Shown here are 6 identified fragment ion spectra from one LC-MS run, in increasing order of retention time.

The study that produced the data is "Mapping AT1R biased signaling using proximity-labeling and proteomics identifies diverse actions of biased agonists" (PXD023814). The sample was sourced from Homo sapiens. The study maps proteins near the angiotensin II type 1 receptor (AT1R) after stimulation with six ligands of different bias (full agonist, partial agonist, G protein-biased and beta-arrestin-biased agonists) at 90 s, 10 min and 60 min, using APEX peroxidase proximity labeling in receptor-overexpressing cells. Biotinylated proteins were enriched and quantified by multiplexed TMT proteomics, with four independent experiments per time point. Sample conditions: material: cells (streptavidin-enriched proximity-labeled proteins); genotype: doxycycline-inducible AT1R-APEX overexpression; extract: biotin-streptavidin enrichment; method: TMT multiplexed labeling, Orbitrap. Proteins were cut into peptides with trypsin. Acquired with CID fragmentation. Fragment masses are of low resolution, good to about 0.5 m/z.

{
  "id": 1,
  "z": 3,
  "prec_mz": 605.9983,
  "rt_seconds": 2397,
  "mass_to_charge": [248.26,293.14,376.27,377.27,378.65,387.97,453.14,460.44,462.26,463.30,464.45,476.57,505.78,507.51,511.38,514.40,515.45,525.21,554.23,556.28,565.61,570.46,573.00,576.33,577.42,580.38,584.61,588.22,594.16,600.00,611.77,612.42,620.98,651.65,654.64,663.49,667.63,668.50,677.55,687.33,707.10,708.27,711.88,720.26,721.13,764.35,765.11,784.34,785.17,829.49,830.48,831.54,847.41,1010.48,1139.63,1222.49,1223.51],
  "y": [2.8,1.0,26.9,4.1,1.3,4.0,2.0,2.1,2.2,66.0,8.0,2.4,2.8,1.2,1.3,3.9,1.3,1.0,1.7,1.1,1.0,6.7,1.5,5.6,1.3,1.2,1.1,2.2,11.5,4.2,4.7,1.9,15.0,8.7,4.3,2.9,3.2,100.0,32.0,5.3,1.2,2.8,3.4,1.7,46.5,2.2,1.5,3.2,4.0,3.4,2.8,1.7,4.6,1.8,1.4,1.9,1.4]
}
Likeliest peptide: (tmt)-VC(cam)VVC(cam)YETISK(tmt), firm
Modified residues: a TMT 6/10/11-plex tag on the N-terminus, carbamidomethylation on C2, carbamidomethylation on C5 and a TMT 6/10/11-plex tag on K11; Mass error: +3.0 ppm; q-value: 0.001
Peak labels: 376.27 (y_1), 377.27 (y_1 iso1), 463.30 (y_2), 464.45 (y_2 iso1), 505.78 (b_6^2+), 576.33 (y_3), 577.42 (y_3 iso1), 588.22 (b_3), 600.00 (prec-H2O^3+), 611.77 (b_8-H2O^2+), 620.98 (b_8^2+), 668.50 (b_9-H2O^2+), 677.55 (b_9^2+ or y_4), 687.33 (b_4), 711.88 (b_10-H2O^2+), 721.13 (b_10^2+), 829.49 (b_5-H2O), 847.41 (b_5), 1010.48 (b_6)

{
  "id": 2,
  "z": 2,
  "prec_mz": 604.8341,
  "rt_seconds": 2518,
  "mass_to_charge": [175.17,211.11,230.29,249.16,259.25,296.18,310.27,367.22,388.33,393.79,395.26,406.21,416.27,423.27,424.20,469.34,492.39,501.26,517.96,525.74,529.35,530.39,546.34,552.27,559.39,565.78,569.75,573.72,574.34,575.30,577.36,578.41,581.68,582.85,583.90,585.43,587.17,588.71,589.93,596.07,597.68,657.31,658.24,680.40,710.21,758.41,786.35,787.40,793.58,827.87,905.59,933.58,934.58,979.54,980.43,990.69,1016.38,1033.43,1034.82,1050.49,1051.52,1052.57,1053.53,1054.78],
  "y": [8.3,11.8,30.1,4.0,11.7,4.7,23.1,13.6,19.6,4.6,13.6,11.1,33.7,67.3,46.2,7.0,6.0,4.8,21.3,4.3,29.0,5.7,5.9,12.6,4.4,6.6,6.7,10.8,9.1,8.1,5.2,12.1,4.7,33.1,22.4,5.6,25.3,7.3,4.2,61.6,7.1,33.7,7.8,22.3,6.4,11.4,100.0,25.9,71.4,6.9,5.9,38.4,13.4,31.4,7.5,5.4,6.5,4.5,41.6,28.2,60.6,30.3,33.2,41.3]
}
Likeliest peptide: (tmt)-WLQEFTR, firm
Modified residues: a TMT 6/10/11-plex tag on the N-terminus; Mass error: -1.3 ppm; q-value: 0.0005
Peak labels: 175.17 (y_1), 259.25 (y_2-NH3), 388.33 (a_1), 406.21 (y_3-NH3), 416.27 (b_1), 423.27 (y_3), 501.26 (a_2), 529.35 (b_2), 530.39 (b_2 iso1), 552.27 (y_4), 596.07 (prec-H2O^2+), 657.31 (b_3), 658.24 (b_3 iso1), 680.40 (y_5), 758.41 (a_4), 786.35 (b_4), 787.40 (b_4 iso1), 793.58 (y_6), 905.59 (a_5), 933.58 (b_5), 934.58 (b_5 iso1), 1034.82 (b_6)

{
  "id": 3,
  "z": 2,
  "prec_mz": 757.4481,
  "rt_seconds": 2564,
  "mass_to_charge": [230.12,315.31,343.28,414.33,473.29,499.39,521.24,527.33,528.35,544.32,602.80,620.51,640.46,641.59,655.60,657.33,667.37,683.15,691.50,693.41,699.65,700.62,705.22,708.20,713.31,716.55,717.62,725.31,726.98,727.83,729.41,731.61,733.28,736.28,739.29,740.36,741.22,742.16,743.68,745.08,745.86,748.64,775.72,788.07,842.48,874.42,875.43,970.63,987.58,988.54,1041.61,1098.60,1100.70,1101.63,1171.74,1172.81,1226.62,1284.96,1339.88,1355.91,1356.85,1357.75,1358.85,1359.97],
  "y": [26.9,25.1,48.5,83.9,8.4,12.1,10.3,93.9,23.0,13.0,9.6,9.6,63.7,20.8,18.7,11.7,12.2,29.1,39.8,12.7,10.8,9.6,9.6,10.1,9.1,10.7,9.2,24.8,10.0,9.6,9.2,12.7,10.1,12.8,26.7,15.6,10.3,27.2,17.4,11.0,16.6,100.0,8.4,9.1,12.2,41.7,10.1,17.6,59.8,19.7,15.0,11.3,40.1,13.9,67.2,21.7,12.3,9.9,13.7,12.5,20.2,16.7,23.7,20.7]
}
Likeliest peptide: (tmt)-LAILDSQAGQIR, firm
Modified residues: a TMT 6/10/11-plex tag on the N-terminus; Mass error: -0.7 ppm; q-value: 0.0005
Peak labels: 315.31 (a_1), 343.28 (b_1), 414.33 (b_2), 473.29 (y_4), 499.39 (a_3), 527.33 (b_3), 528.35 (b_3 iso1), 544.32 (y_5), 640.46 (b_4), 641.59 (b_4 iso1), 748.64 (prec-H2O^2+), 842.48 (b_6), 874.42 (y_8), 875.43 (y_8 iso1), 970.63 (b_7), 987.58 (y_9), 988.54 (y_9 iso1), 1041.61 (b_8), 1098.60 (b_9), 1100.70 (y_10), 1101.63 (y_10 iso1), 1171.74 (y_11), 1172.81 (y_11 iso1), 1226.62 (b_10), 1339.88 (b_11)

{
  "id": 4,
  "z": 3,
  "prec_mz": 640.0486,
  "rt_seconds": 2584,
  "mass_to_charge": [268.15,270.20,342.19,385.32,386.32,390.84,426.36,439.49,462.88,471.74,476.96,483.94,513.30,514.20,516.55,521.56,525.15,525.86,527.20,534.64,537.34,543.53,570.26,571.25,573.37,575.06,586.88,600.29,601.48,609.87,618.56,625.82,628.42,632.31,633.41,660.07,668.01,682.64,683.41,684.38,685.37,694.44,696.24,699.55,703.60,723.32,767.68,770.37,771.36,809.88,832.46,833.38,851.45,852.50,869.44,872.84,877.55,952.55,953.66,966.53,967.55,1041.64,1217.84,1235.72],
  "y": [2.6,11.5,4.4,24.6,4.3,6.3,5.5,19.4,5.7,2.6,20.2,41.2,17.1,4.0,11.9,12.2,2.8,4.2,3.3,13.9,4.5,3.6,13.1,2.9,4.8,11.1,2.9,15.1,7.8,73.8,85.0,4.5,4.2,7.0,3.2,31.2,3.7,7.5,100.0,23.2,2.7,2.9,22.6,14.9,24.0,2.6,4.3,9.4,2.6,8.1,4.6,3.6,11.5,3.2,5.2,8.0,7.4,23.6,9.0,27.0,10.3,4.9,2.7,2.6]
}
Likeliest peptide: (tmt)-TPAAIPATPVAVSQPIR, firm
Modified residues: a TMT 6/10/11-plex tag on the N-terminus; Mass error: -0.6 ppm; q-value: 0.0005
Peak labels: 270.20 (y_2-H2O), 385.32 (y_3), 386.32 (y_3 iso1), 476.96 (b_8^2+), 483.94 (y_9^2+), 513.30 (y_4), 514.20 (y_4 iso1), 516.55 (b_9-H2O^2+), 534.64 (y_10^2+), 570.26 (b_4 or y_11^2+), 575.06 (b_10^2+), 600.29 (y_5), 618.56 (y_12^2+), 660.07 (b_12^2+), 683.41 (b_5), 684.38 (b_5 iso1), 694.44 (b_13-H2O^2+), 699.55 (y_6), 703.60 (b_13^2+), 770.37 (y_7), 771.36 (y_7 iso1), 851.45 (b_7), 869.44 (y_8), 952.55 (b_8), 953.66 (b_8 iso1), 966.53 (y_9), 967.55 (y_9 iso1), 1235.72 (y_12)

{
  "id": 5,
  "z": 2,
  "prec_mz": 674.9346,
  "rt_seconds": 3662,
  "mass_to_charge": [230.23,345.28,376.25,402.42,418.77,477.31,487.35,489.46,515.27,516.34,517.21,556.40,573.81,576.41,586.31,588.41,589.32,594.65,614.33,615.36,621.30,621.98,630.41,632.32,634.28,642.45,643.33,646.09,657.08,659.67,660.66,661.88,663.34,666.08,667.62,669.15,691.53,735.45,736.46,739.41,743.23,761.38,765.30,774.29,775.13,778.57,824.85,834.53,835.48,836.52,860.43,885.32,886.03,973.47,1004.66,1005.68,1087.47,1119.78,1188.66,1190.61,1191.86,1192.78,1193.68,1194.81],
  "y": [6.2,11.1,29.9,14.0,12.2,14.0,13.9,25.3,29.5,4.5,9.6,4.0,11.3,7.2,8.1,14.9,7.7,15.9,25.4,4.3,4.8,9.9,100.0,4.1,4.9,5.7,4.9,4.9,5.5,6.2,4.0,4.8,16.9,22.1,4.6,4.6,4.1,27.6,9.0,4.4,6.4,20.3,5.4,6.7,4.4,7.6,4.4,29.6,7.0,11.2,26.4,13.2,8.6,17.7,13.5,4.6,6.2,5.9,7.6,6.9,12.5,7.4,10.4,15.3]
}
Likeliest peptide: (tmt)-DGIVFVLK(tmt), firm
Modified residues: a TMT 6/10/11-plex tag on the N-terminus and a TMT 6/10/11-plex tag on K8; Mass error: +1.1 ppm; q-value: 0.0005
Peak labels: 345.28 (b_1), 376.25 (y_1), 487.35 (a_3), 489.46 (y_2), 515.27 (b_3), 516.34 (b_3 iso1), 586.31 (a_4), 588.41 (y_3), 589.32 (y_3 iso1), 614.33 (b_4), 615.36 (b_4 iso1), 666.08 (prec-H2O^2+), 735.45 (y_4), 736.46 (y_4 iso1), 761.38 (b_5), 834.53 (y_5), 835.48 (y_5 iso1), 860.43 (b_6), 973.47 (b_7), 1004.66 (y_7), 1005.68 (y_7 iso1)

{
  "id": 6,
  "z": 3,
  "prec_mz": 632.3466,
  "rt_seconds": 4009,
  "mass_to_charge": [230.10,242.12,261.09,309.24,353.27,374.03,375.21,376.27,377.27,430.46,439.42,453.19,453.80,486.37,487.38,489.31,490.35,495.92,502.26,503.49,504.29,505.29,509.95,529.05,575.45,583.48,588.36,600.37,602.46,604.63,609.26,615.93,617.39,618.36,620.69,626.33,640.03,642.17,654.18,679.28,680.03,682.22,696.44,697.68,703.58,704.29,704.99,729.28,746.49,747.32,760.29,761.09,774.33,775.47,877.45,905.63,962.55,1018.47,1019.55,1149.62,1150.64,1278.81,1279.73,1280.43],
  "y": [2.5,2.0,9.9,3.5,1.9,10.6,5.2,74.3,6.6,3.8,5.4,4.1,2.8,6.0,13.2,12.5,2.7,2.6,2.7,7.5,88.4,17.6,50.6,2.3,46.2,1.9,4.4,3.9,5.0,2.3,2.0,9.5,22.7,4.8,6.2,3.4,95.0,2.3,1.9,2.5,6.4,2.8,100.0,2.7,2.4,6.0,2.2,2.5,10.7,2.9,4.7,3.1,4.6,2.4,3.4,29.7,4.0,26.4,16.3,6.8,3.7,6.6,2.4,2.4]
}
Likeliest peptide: (tmt)-QETWMLMELQK(tmt), firm
Modified residues: a TMT 6/10/11-plex tag on the N-terminus and a TMT 6/10/11-plex tag on K11; Mass error: +4.3 ppm; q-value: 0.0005
Peak labels: 309.24 (y_3^2+), 374.03 (y_4^2+), 376.27 (y_1), 377.27 (y_1 iso1), 439.42 (y_5^2+), 486.37 (y_2-H2O), 487.38 (b_2 or y_2-NH3), 495.92 (y_6^2+), 504.29 (y_2), 505.29 (y_2 iso1), 509.95 (b_6^2+), 575.45 (b_7^2+), 588.36 (b_3), 600.37 (y_3-NH3), 617.39 (y_3), 618.36 (y_3 iso1), 640.03 (b_8^2+), 696.44 (b_9^2+), 704.99 (y_9^2+), 746.49 (y_4), 747.32 (y_4 iso1), 774.33 (b_4), 775.47 (b_4 iso1), 877.45 (y_5), 905.63 (b_5), 1018.47 (b_6), 1019.55 (b_6 iso1), 1149.62 (b_7), 1150.64 (b_7 iso1), 1278.81 (b_8), 1279.73 (b_8 iso1)